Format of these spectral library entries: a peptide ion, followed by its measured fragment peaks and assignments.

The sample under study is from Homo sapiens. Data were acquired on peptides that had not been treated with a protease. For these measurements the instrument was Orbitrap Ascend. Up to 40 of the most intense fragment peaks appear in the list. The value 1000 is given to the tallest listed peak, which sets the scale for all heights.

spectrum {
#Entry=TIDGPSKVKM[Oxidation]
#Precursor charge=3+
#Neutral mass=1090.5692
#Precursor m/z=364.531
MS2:
124.999 (53)
127.087 (50)
129.102 (251)
139.073 (56)
142.123 (52)
144.020 (43)
152.057 (87)
166.054 (174) <y1>
169.134 (43)
187.144 (1000) <a2>
188.327 (55)
198.189 (43)
203.053 (71)
217.921 (43)
220.884 (43)
232.884 (51)
232.905 (46)
294.148 (107) <y2>
321.203 (68)
345.763 (50)
349.714 (59)
386.704 (46)
393.217 (69) <y3>
407.226 (94)
430.718 (59) <y8-17^2>
451.265 (80)
469.278 (71)
544.345 (83) <y5-64>
566.292 (72)
584.305 (110)
590.330 (72) <y5-18>
597.370 (73)
608.346 (194) <y5>
705.396 (709) <y6>
706.826 (65)
706.904 (60)
762.422 (628) <y7>
869.600 (63)
877.447 (366) <y8>
1040.569 (72)
}
Confidence: 99%

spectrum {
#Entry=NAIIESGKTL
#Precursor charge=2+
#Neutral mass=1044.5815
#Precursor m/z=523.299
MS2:
120.081 (61)
129.102 (279)
136.076 (157)
141.066 (125)
158.092 (453) <a2>
186.087 (197) <b2>
186.123 (133) <int GK>
199.181 (90)
215.139 (136) <y2-18>
233.150 (62) <y2>
240.135 (81)
243.134 (221) <int IE>
273.156 (106) <int SGK>
281.052 (60)
281.148 (365)
283.050 (100)
299.172 (681) <b3>
305.092 (92)
384.188 (67)
402.198 (64) <int ESGK>
406.197 (53)
418.266 (90) <y4>
419.033 (80)
505.162 (63)
505.208 (94)
505.299 (216) <y5>
515.282 (155)
569.084 (53)
580.314 (63)
607.039 (70)
616.329 (413) <y6-18>
634.340 (391) <y6>
719.369 (77)
729.416 (144) <y7-18>
747.425 (1000) <y7>
804.411 (88)
860.509 (369) <y8>
929.559 (122)
941.531 (94)
1045.595 (237) <precursor>
}
Confidence: 99%

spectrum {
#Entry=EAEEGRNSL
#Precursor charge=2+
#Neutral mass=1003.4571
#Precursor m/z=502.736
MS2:
136.062 (15)
149.045 (278)
155.081 (93)
173.092 (46) <a2>
183.076 (45) <b2-18>
201.087 (23) <b2>
219.134 (24) <y2>
221.085 (129)
241.082 (42)
259.092 (23)
281.051 (1000)
283.030 (19)
284.124 (16)
299.062 (302)
312.119 (30) <b3-18>
319.138 (16)
326.966 (51)
328.144 (16)
341.018 (115)
344.976 (111)
359.029 (58)
362.175 (18)
415.037 (402)
428.182 (14) <b8-18^2>
489.279 (16) <y4>
529.275 (23) <y5-17>
546.300 (203) <y5>
655.281 (21)
657.331 (21) <y6-18>
658.317 (14) <y6-17>
675.343 (192) <y6>
768.333 (36) <b7-18>
768.365 (23)
769.346 (16)
786.374 (52) <y7-18>
804.386 (174) <y7>
827.369 (15)
837.350 (24)
855.359 (40) <b8-18>
875.423 (15) <y8>
}
Confidence: 99%

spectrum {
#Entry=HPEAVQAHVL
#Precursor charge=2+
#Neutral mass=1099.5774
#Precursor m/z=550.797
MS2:
110.071 (435) <Imm-H>
129.102 (92)
136.076 (168)
181.109 (60)
182.081 (67)
184.074 (48)
219.113 (58)
221.085 (90)
235.119 (212) <b2>
239.149 (60)
267.117 (80)
305.102 (80)
327.201 (65)
346.152 (63) <b3-18>
367.184 (64) <b7^2>
372.259 (82)
412.712 (127)
416.720 (69)
426.306 (85)
426.709 (217) <b8-18^2>
471.253 (55)
476.247 (67) <b9-18^2>
481.708 (47)
505.156 (50)
527.219 (49)
534.267 (48) <b5>
596.302 (60) <int PEAVQA>
715.354 (77) <b7-18>
733.364 (416) <b7>
737.433 (62) <y7>
842.427 (366) <a8>
852.409 (62) <b8-18>
866.476 (120) <y8>
870.422 (1000) <b8>
921.273 (90)
963.528 (658) <y9>
969.493 (269) <b9>
1000.441 (50)
1082.575 (648)
1100.586 (866) <precursor>
}
Confidence: 99%